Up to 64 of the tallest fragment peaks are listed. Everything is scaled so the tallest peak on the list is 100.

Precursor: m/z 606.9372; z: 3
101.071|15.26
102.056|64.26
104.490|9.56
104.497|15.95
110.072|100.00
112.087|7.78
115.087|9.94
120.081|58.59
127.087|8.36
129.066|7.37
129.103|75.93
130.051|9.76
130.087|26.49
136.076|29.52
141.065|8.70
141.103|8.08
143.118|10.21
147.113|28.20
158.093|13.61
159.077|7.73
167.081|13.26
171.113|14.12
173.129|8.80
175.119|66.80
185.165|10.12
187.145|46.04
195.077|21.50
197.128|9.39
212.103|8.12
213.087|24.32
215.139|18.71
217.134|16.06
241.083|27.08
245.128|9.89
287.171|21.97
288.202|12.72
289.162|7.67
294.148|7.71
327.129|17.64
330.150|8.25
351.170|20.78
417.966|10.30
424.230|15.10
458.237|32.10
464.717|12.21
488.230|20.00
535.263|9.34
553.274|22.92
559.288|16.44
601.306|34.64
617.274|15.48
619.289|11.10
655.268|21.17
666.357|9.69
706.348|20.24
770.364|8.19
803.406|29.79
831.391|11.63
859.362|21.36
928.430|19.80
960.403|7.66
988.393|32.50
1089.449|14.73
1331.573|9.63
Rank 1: (-17.03)-QEEERFGETLEHGM(+15.99)K [99%]
Modifications: cyclisation to pyroglutamate on the N-terminus and oxidation on M14; Chemical formula: C76H115N21O29S; Monoisotopic mass: 1817.7890 Da; Precursor mass error: +0.4 ppm; Bond coverage: 10 of 14; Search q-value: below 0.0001; Protein: Alanine--tRNA ligase (alaS, Q7WHL6); Residues: 358-372; Residues whose order the peaks leave open: Q1-E2, E3-R5, F6-G7
Ions assigned:
| m/z | ion |
|---|---|
| 147.113 | y1 |
| 294.148 | y2 |
| 351.170 | y3 |
| 488.230 | y4 |
| 617.274 | y5 |
| 831.391 | y7 |
| 241.083 | b2 |
| 655.268 | b5 |
| 859.362 | b7 |
| 988.393 | b8 |
| 1089.449 | b9 |
| 1331.573 | b11 |
| 129.103 | y1-H2O |
| 130.087 | y1-NH3 |
| 287.171 | y3-CH4SO |
| 424.230 | y4-CH4SO |
| 553.274 | y5-CH4SO |
| 666.357 | y6-CH4SO |
| 213.087 | a2 |
| 960.403 | a8 |
| 101.071 | imm Q |
| 102.056 | imm E |
| 110.072 | imm H |
| 112.087 | imm R-NH3 |
| 120.081 | imm F |

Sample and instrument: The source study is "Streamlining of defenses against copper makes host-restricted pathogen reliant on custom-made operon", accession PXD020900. Taxon: Bordetella bronchiseptica. Recorded for this sample: material: cells; medium: Stainer-Scholte medium. Proteins were cut into peptides with trypsin. MS instrument: Q Exactive.